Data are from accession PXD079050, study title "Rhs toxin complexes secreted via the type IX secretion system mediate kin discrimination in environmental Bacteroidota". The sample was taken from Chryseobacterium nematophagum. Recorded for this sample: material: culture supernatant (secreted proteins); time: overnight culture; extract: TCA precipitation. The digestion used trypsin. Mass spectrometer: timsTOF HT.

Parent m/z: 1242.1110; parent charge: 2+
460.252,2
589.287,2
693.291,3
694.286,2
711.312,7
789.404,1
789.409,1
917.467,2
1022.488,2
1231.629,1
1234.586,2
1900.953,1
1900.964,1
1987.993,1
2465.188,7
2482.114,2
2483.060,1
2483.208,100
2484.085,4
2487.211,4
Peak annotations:
* 460.252 = y4
* 589.287 = y5 +E
* 789.409 = y7 +SL
* 917.467 = y8 +Q
* 1231.629 = y11 +NSI
* 1900.964 = y17
* 1987.993 = y18 +S
* 711.312 = b6
* 1022.488 = b9 +PLT
* 693.291 = b6-H2O
* 694.286 = b6-NH3
* 1234.586 = b11-H2O
* 2483.208 = parent
Potential peptides:
1) GYFQSQPLTTENSIQSLENAQK (prob. 90%)
Mods: none
Theoretical neutral mass: 2482.1976 Da
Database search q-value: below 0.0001
Order not fixed by the main ion series: G1-Q4, P7-T9, T10-E11, N12-I14, S16-L17, N19-K22